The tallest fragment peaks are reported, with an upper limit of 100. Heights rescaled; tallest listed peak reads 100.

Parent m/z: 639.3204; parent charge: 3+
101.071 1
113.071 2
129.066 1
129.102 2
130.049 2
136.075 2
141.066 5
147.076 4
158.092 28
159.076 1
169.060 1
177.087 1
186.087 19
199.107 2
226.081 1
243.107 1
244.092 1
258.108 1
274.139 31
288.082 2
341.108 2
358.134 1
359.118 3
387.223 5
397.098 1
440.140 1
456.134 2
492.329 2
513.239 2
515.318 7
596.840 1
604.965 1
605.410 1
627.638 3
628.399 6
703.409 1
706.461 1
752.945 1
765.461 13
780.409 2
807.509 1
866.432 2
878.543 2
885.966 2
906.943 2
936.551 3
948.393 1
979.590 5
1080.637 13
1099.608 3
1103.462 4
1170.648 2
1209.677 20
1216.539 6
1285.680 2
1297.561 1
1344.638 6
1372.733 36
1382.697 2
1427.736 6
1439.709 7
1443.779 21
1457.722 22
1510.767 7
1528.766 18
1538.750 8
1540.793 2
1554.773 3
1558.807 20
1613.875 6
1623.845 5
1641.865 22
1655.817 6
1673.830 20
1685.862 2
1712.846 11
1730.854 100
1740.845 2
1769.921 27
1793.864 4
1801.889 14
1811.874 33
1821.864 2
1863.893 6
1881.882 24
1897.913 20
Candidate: NAGDDAYETTLHIKLPTG
Posterior probability: 0.99
PTMs: none
Molecular formula: C83H130N22O30
Monoisotopic mass: 1914.9323 Da
Error: +3.7 ppm
Backbone bonds with an ion: 16 of 17
From protein: Integrin subunit alpha 4 (ITGA4, F1MEF6)
Location: 665-682
Taxon: Bos taurus
Measured neutral mass: 1914.939 Da
Peak labels:
101.071: internal-AG-CO
129.066: internal-AG
136.075: imm. Y
158.092: a(2)+
159.076: y(2)-H2O+
169.060: b(2)-NH3+
177.087: y(2)+
186.087: b(2)+
199.107: internal-PT
226.081: b(3)-NH3+
243.107: b(3)+
244.092: internal-AGD
274.139: y(3)+
288.082: internal-GDD
341.108: b(4)-NH3+
358.134: b(4)+
359.118: internal-AGDD
387.223: y(4)+
456.134: b(5)-NH3+
492.329: internal-LHIK
515.318: y(5)+
628.399: y(6)+
765.461: y(7)+
878.543: y(8)+
979.590: y(9)+
1080.637: y(10)+
1209.677: y(11)+
1372.733: y(12)+
1443.779: y(13)+
1540.793: y(14)-H2O+
1558.807: y(14)+
1655.817: y(15)-H2O+
1673.830: y(15)+
1712.846: y(16)-H2O+
1730.854: y(16)+
1801.889: y(17)+

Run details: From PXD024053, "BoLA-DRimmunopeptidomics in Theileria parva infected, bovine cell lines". The sample comes from Bos taurus. Immunopeptidomics of Theileria parva-infected bovine lymphocyte cell lines with defined BoLA genotypes, to identify parasite peptides presented by BoLA-I and BoLA-DR as candidate T-cell antigens. These runs hold BoLA-DR (ILA-21) eluted peptides from individual cell lines, split into pooled odd and even HPLC fractions. No protease digestion was performed before the peptides were measured.